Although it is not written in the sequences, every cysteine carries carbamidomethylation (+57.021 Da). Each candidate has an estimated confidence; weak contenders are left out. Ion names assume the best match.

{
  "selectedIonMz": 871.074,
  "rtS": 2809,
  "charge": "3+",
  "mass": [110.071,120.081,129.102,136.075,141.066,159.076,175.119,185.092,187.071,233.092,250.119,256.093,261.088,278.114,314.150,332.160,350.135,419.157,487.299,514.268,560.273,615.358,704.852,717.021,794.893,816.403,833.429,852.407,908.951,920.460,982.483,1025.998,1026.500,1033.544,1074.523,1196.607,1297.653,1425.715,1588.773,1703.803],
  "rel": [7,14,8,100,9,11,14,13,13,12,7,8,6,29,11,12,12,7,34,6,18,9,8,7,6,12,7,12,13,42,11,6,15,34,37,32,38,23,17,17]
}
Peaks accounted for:
175.119 y1 +R
487.299 y4 +PSK
615.358 y5 +Q
833.429 y6 +W(+31.99)
920.460 y7 +S
1033.544 y8 +L
1196.607 y9 +Y
1297.653 y10 +T
1425.715 y11 +Q
1588.773 y12 +Y
794.893 y12^2
1703.803 y13 +D
852.407 y13^2
908.951 y14^2 +L
982.483 y15^2 +F
1025.998 y16^2 +S
1074.523 y17^2 +P
187.071 b2 +GE
350.135 b3 +Y
816.403 y6-17
704.852 y11-17^2
159.076 a2
185.092 internal PS
250.119 internal YN-28
278.114 internal YN
314.150 internal PSF-18
332.160 internal PSF
560.273 internal PSFLD
120.081 imm. F
136.075 imm. Y
What it could be:
- GEYNPSFLDYQTYLSW(+31.99)QPSKR (90%)
Elemental formula: C119H167N29O38; Share of listed intensity explained: 88%; Cleavages seen: 17 of 20; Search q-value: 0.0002; Observed mass: 2610.200 Da; Order not shown by the fragments: G1-E2, P18-K20

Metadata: The sample originates from Prevotella intermedia ATCC 25611 = DSM 20706. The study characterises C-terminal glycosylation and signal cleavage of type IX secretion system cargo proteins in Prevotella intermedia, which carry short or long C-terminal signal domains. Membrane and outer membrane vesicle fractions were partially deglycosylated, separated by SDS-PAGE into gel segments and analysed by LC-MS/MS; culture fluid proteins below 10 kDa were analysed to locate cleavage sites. Sample details: strain: ATCC 25611; medium: brain-heart infusion and tryptic soy broth with hemin, vitamin K and cysteine; time: 24 h growth. The proteins had been digested by trypsin. Instrument: Orbitrap Fusion Lumos.